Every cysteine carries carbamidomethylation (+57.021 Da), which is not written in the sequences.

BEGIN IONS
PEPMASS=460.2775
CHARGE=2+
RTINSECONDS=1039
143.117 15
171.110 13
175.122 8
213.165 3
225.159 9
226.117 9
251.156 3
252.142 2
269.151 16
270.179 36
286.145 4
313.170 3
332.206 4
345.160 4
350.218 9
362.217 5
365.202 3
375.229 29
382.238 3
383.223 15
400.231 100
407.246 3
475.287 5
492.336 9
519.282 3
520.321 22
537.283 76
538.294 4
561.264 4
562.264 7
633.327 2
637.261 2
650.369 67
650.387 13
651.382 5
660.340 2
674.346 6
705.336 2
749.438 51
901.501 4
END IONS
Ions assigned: 400.231 (y3); 537.283 (y4); 650.369 (y5); 749.438 (y6); 270.179 (b3); 375.229 (y6(2+)); 520.321 (b5); 269.151 (y4(2+)); 143.117 (a2); 171.110 (b2); 350.218 (internal VLH); 226.117 (internal PQ); 175.122 (y1); 286.145 (y2-NH3)
Top hit: GIVLHPQR (confident)
Molecular formula: C41H70N14O10 | Theoretical neutral mass: 918.5399 Da | Mass error: +0.6 ppm | Explained intensity: 79% | Source protein: Low-density lipoprotein receptor-related protein 2 (Lrp2, A2ARV4) | Protein positions: 3327-3334 | Observed mass: 918.540 Da

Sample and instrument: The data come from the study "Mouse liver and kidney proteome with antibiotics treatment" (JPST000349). The sample originates from Mus musculus. Conditions of this sample: material: kidney. Cleaved with trypsin. Measured on TripleTOF 5600.